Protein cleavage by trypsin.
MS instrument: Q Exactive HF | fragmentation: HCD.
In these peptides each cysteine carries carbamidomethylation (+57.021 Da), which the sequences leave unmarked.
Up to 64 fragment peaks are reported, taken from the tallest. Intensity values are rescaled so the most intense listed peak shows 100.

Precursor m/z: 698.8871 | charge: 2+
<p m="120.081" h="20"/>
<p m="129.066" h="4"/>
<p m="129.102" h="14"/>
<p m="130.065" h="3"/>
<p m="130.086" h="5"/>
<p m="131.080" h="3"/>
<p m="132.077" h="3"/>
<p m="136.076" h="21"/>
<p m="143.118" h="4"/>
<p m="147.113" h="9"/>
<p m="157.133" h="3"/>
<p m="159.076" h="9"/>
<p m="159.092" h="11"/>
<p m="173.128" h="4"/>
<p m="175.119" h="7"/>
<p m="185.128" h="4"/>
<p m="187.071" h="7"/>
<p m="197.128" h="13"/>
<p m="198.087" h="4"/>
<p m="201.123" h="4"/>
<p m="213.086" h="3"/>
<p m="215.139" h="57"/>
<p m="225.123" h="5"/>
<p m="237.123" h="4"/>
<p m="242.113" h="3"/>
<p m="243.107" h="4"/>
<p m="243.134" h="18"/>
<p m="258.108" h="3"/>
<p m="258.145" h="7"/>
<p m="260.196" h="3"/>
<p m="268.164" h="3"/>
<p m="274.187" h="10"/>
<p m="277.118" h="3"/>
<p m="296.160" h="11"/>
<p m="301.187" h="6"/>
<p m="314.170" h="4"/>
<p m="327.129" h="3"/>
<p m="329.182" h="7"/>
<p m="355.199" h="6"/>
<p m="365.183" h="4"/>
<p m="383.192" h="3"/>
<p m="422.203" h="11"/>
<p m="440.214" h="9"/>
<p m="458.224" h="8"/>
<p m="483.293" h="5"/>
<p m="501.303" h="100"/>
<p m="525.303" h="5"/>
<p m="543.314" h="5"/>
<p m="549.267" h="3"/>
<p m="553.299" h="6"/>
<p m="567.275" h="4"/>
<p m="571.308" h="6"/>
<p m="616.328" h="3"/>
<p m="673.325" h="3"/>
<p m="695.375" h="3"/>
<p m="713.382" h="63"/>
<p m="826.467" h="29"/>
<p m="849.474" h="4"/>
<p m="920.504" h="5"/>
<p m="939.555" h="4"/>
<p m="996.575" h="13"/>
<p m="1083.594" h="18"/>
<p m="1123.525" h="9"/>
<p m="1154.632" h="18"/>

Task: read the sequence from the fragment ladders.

The precursor appears at m/z 698.8871 with charge 2+; its neutral mass is 1395.760 Da.

y-ion series, C-terminus onward, starting at 19.018 (water plus a proton):
y1 147.113: +128.095 = K
y2 260.196: +113.083 = L/I
y? 501.303: +241.107 = unidentified residues
y? 616.328: +115.025 = D
y? 713.382: +97.054 = P
y? 826.467: +113.085 = L/I
y? 939.555: +113.088 = L/I
y? 996.575: +57.020 = G
y? 1083.594: +87.019 = S
y? 1154.632: +71.038 = A
What is left from the last y ion to MH+: 242.13 = a gap consistent with E + L/I, or K + N

Series: b; read from: N-terminus; start: a proton (1.007):
b2 243.134: +242.127 = a gap consistent with E + L/I, or K + N
b3 314.170: +71.036 = A
b5 458.224: +144.054 = a gap consistent with G + S
b6 571.308: +113.084 = L/I

So far the sequence reads [gap 242.127]ASGLLPD[gap 241.107]LK, with masses in place of the unread parts. Read L as L or I.

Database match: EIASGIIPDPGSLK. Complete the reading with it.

The gap of 242.127 is EI, calculated 242.127.
The gap of 241.107 is PGS, calculated 241.106.
The whole peptide comes to 1395.761 Da, against 1395.760 measured.

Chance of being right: 0.99
Interpreted peaks:
129.102,y1-H2O
130.086,y1-NH3
131.080,int AS-CO
147.113,y1
157.133,int IA-CO
159.076,int AS
173.128,int SL-CO
185.128,int IA
201.123,int SL
213.086,int PD
215.139,a2
225.123,b2-H2O
242.113,int PGS
243.134,b2
258.145,int SGI
260.196,y2
296.160,b3-H2O
314.170,b3
329.182,int IASG
355.199,int PGSL
383.192,b4-H2O
440.214,b5-H2O
458.224,b5
483.293,y5-H2O
501.303,y5
543.314,a6
553.299,b6-H2O
567.275,int PDPGSL
571.308,b6
616.328,y6
695.375,y7-H2O
713.382,y7
826.467,y8
939.555,y9
996.575,y10
1083.594,y11
1154.632,y12